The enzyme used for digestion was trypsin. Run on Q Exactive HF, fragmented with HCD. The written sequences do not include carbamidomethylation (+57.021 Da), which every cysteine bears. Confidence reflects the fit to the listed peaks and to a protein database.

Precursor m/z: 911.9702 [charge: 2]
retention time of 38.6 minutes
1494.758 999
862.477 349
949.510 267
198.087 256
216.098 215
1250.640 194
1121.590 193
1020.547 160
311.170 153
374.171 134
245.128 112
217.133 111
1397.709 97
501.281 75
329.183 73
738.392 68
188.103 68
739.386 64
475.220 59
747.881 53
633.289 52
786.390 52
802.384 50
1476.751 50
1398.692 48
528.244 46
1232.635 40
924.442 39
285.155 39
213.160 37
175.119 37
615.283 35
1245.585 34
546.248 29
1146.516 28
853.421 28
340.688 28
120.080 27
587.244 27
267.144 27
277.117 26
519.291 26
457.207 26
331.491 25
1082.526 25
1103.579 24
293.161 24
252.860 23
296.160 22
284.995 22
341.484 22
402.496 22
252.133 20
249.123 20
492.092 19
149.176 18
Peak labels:
  175.119 y1 +R
  519.291 y5
  862.477 y8 +PFV
  949.510 y9 +S
  1020.547 y10 +A
  1121.590 y11 +T
  1250.640 y12 +E
  1397.709 y13 +F
  1494.758 y14 +P
  747.881 y14^2
  216.098 b2 +NT
  329.183 b3 +I
  501.281 y5-18
  1103.579 y11-18
  1232.635 y12-18
  1476.751 y14-18
  198.087 b2-18
  311.170 b3-18
  188.103 a2
  217.133 int(PF-28)
  245.128 int(PF)
  249.123 int(FE-28)
  277.117 int(FE)
  374.171 int(PFE)
  475.220 int(PFET)
  633.289 int(PFETAS)
  120.080 immonium F
Match: NTIPFETASPFVTSGVR
How sure: 0.99
Lower-ranked matches: none close
Modifications: none; Theoretical neutral mass: 1821.9261 Da; Matched intensity: 80%; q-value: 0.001; Measured neutral mass: 1821.926 Da; Residues whose order the peaks leave open: N1-T2, P10-V12, T13-V16